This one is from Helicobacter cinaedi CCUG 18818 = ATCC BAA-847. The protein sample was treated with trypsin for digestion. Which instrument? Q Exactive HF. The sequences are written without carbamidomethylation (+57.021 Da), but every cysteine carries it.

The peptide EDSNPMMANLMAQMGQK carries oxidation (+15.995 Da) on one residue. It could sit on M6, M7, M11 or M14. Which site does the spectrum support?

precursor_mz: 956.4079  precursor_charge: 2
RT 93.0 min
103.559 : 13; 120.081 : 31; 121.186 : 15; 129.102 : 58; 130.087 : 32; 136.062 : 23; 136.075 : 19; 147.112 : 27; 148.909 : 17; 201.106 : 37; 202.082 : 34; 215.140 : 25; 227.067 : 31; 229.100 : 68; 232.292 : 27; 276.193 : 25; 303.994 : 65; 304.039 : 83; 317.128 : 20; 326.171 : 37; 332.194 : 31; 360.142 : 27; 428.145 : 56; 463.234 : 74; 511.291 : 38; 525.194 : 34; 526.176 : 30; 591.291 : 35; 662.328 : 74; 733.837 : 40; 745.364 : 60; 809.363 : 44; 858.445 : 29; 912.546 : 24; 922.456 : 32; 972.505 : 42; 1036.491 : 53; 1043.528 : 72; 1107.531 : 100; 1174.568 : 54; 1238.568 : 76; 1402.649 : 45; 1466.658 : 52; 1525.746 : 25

EDSNPMMANLM[+15.9949]AQMGQK, with M11 as the site. Judged by y4 at 463.234, y5 at 591.291 and y6 at 662.328, the fit is to M11 and not to M14. The site that agrees with y7 at 809.363, y9 at 1036.491 and y10 at 1107.531 is M11 and not M7. When tested against y9 at 1036.491, y10 at 1107.531 and y11 at 1238.568, the placement at M11 holds and the placement at M6 does not.

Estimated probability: 99%
Labelled peaks: {"147.11": "y1 +K", "332.19": "y3 +GQ", "463.23": "y4 +M", "591.29": "y5 +Q", "662.33": "y6 +A", "809.36": "y7 +M[+15.9949]", "922.46": "y8 +L", "1036.49": "y9 +N", "1107.53": "y10 +A", "1238.57": "y11 +M", "1466.66": "y13 +PM", "733.84": "y13++", "129.10": "y1-H2O", "130.09": "y1-NH3", "745.36": "y7-CH4SO", "858.45": "y8-CH4SO", "1043.53": "y10-CH4SO", "1174.57": "y11-CH4SO", "227.07": "b2-H2O", "428.15": "b4-H2O", "525.19": "b5-H2O", "526.18": "b5-NH3", "201.11": "internal PM-CO", "202.08": "internal SN", "229.10": "internal PM", "317.13": "internal MAN", "360.14": "internal PMM"}